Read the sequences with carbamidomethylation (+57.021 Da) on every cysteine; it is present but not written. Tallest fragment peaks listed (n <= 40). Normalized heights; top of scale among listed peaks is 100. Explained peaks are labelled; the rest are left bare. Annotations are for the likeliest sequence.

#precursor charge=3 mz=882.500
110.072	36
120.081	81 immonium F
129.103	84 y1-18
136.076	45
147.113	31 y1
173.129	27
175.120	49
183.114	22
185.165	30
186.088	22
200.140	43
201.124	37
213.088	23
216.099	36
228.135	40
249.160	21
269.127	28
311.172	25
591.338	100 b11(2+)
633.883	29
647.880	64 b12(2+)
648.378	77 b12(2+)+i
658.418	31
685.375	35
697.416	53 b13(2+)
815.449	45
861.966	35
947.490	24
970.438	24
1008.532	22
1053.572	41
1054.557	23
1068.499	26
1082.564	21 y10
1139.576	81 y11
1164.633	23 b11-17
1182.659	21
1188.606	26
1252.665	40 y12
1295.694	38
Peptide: KGILERLNAGEIVIGDGGFVFALEK
Chance of being right: 0.90
Modified residues: none | Explained intensity: 42% | Source protein: Betaine--homocysteine S-methyltransferase 1 (BHMT, Q93088) | Position in protein: 11-35 | Taxon: Homo sapiens | Precursor neutral mass: 2644.478 Da

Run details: The sample under study is from Homo sapiens. enzyme=trypsin. Fragmentation | HCD.